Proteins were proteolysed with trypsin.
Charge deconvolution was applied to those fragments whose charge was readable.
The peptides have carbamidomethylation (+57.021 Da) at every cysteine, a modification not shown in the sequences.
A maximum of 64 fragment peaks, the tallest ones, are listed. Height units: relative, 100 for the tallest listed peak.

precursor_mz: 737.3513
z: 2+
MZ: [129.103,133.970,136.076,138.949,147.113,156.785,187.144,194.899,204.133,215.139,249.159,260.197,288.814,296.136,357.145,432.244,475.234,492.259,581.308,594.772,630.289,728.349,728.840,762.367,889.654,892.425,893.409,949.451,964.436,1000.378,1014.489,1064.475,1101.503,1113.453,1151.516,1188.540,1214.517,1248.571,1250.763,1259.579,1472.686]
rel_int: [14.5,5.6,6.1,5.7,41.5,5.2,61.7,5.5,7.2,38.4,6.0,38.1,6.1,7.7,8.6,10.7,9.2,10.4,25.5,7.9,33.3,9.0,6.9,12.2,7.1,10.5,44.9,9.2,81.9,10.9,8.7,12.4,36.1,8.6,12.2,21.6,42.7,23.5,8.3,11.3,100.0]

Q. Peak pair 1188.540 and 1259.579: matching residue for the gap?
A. The residue mass of alanine (A) is 71.037, which matches the gap of 71.039.

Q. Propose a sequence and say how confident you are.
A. TIASHAMSNEGDLK, probability 99%

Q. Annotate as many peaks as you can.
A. y1-H2O = 129.10, y1 = 147.11, a2 = 187.14, b2 = 215.14, y2 = 260.20, int ASH = 296.14, y4 = 432.24, b5-H2O = 492.26, b6 = 581.31, y11²⁺ = 594.77, y12²⁺ = 630.29, precursor-H2O²⁺ = 728.35, precursor-NH3²⁺ = 728.84, y7 = 762.37, y8 = 893.41, y9 = 964.44, y10 = 1101.50, y11 = 1188.54, b12 = 1214.52, y12 = 1259.58

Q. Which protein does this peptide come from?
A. Heat shock 70 kDa protein 14 (SFRICE019243.2, A0A2H1WS87, Spodoptera frugiperda), residues 125 to 138 (shared; other genes: 1).

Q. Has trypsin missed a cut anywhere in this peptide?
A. No missed cleavages.

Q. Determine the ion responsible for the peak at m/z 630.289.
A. m/z 630.289 is assigned as y12²⁺, that is, the last 12 residues (ASHAMSNEGDLK), charge 2+.

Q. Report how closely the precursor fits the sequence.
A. -3.3 ppm, based on a calculated m/z of 737.3537.